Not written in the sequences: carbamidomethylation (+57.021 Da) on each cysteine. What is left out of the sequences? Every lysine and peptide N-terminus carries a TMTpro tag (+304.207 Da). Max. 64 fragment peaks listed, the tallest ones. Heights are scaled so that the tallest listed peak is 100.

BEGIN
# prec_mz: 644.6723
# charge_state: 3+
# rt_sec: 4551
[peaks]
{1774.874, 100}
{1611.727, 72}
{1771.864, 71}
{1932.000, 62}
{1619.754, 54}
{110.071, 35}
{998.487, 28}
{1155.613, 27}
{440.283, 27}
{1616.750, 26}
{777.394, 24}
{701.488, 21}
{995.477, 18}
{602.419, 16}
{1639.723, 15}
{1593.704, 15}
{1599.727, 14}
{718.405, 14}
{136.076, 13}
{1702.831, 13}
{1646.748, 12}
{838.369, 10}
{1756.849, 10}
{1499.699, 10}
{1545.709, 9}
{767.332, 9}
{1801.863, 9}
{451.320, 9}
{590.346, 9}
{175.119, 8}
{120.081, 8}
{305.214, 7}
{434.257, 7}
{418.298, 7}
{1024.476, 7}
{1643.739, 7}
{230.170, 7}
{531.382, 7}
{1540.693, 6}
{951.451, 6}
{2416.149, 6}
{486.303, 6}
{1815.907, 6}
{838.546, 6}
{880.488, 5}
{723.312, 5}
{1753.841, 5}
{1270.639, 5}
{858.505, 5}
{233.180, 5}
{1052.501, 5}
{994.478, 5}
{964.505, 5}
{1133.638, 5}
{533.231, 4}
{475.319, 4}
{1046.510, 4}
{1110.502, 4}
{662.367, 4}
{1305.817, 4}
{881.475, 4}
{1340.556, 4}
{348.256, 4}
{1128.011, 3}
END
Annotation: no assignments
Suggested sequence: not identified
Neutral mass: 1930.995 Da

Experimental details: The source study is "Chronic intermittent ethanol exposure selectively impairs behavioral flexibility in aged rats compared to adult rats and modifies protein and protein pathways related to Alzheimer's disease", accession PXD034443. Sample origin: Rattus norvegicus. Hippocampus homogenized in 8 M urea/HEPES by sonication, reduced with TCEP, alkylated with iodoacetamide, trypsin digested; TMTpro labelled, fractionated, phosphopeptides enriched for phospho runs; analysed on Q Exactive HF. Recorded for this sample: material: hippocampus; time: aged (70 weeks old at start); tmt mix: ethanol gavage and water gavage rats; fraction: 22. The digest was prepared with trypsin. Which instrument? Q Exactive HF.